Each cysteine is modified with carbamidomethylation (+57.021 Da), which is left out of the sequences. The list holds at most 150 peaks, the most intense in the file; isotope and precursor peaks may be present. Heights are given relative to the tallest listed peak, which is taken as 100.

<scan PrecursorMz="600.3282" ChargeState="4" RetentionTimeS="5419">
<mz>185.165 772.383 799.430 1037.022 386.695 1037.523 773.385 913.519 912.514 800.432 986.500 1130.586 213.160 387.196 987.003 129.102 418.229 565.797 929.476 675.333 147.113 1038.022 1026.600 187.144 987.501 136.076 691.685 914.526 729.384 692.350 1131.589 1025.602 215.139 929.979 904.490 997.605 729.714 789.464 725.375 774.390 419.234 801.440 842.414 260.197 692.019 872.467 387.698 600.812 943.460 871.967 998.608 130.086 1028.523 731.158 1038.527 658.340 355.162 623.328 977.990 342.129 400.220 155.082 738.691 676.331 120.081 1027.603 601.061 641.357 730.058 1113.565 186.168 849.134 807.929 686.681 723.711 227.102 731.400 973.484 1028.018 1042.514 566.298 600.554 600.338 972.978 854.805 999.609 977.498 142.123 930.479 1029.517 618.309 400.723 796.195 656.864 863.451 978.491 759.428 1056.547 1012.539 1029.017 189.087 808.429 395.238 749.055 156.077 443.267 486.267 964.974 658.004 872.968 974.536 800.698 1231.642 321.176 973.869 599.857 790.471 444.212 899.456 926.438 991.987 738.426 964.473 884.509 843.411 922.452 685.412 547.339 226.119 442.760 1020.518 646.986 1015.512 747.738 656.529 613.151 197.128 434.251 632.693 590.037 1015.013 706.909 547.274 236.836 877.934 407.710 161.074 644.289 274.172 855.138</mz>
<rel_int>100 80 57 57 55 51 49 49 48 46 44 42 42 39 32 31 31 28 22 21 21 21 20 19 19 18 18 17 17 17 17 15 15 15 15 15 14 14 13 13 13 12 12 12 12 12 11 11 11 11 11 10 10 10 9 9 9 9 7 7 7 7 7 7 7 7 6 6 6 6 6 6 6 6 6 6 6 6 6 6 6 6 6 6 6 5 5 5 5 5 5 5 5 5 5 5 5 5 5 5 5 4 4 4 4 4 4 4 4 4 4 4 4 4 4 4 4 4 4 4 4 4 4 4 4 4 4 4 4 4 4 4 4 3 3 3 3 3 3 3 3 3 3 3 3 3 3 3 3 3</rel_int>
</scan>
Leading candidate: IVITNDQNRLTPEDIERMIK
ID confidence: fairly high, 90%
PTMs: none; Elemental formula: C102H176N30O34S; Precursor error: +6.3 ppm; Intensity explained: 46%; Bond coverage: 13 of 19; Observed mass: 2397.284 Da; Stretches of unproven order: I1-V2, N8-L10, P12-E13, I15-E16, R17-M18
Annotated peaks:
y1-H2O 129.102
y1-NH3 130.086
y1 147.113
a2 185.165
a2+i 186.168
internal IT-CO 187.144
internal IT-H2O 197.128
b2 213.160
internal IT 215.139
internal PE 227.102
y2 260.197
y4²⁺ 274.172
internal PED 342.129
y6²⁺ 395.238
internal ITND 444.212
y4 547.339
y9²⁺ 565.797
y9²⁺+i 566.298
y16³⁺ 658.004
y16³⁺+i 658.340
y17³⁺ 691.685
y17³⁺+i 692.019
y17³⁺+2i 692.350
y18³⁺ 729.384
y18³⁺+i 729.714
y6 789.464
y6+i 790.471
y13²⁺ 807.929
y13²⁺+i 808.429
y14-NH3²⁺ 863.451
y14²⁺ 871.967
y14²⁺+i 872.467
y14²⁺+2i 872.968
y7 904.490
y15²⁺ 929.476
y15²⁺+i 929.979
y15²⁺+2i 930.479
y16-H2O²⁺ 977.498
y16-NH3²⁺ 977.990
y16-NH3²⁺+i 978.491
y16²⁺ 986.500
y16²⁺+i 987.003
y16²⁺+2i 987.501
y17-H2O²⁺ 1028.018
y17-H2O²⁺+i 1028.523
y17-H2O²⁺+2i 1029.017
y17-H2O²⁺+3i 1029.517
y17²⁺ 1037.022
y17²⁺+i 1037.523
y17²⁺+2i 1038.022
y17²⁺+3i 1038.527
y9-NH3 1113.565
y9 1130.586
y9+i 1131.589
y10 1231.642

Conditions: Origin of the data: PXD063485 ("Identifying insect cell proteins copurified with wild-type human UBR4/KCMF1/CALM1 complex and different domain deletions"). The sample originates from Trichoplusia ni. The sample: strain: High Five cells; material: purified recombinant human UBR4/KCMF1/CALM1 complex with copurified insect proteins; extract: HisTrap affinity and size-exclusion purification. The sample was digested using trypsin. MS2 spectra: HCD, acquired on Orbitrap Exploris 480.